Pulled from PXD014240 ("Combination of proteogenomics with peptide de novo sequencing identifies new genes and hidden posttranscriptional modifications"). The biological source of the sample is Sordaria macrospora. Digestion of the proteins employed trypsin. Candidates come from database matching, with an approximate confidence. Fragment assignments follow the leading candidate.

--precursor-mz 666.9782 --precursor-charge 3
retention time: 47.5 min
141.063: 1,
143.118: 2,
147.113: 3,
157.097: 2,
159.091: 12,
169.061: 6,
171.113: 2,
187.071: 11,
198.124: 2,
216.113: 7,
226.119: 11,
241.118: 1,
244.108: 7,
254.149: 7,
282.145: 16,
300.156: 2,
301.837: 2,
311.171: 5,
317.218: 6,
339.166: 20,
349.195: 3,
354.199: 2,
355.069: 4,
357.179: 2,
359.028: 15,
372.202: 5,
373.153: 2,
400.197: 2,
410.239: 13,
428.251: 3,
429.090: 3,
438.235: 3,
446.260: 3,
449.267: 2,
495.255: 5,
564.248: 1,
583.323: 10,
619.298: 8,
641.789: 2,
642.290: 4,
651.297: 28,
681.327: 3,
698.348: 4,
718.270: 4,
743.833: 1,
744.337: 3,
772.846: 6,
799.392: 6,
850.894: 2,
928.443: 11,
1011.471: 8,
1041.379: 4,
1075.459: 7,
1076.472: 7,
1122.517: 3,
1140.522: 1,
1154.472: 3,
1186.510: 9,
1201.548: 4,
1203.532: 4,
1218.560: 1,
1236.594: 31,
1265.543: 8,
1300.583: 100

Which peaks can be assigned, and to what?
y1 +K at 147.113 | y3 +GL at 317.218 | y4 +E at 446.260 | y5 +H at 583.323 | y6 +D at 698.348 | y7 +T at 799.392 | y7^2+ at 400.197 | y8 +E at 928.443 | y9 +M[Oxidation] at 1075.459 | y10 +Q at 1203.532 | y11 +P at 1300.583 | y12^2+ +W at 743.833 | b2 +EG at 187.071 | b3 +L at 300.156 | b4 +G at 357.179 | y4-18 at 428.251 | y9-64 at 1011.471 | y10-17 at 1186.510 | y11-18^2+ at 641.789 | y11-17^2+ at 642.290 | b2-18 at 169.061 | b3-18 at 282.145 | b4-18 at 339.166 | b5-18 at 438.235 | b6-18 at 495.255 | b7-18 at 681.327 | internal GL-28 at 143.118 | internal GV at 157.097 | internal GL at 171.113 | internal PQ-28 at 198.124 | internal GW-28 at 216.113 | internal PQ at 226.119 | internal GW at 244.108 | internal PQM[Oxidation] at 373.153 | internal PQM[Oxidation]ETD at 718.270 | imm W at 159.091

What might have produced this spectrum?
EGLGVGWPQM[Oxidation]ETDHEGLK, 99%

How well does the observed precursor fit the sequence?
Since the calculated m/z is 666.9790, the error works out to -1.3 ppm.

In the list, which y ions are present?
y1, y3, y4, y5, y6, y7, y8, y9, y10, y11 and y12.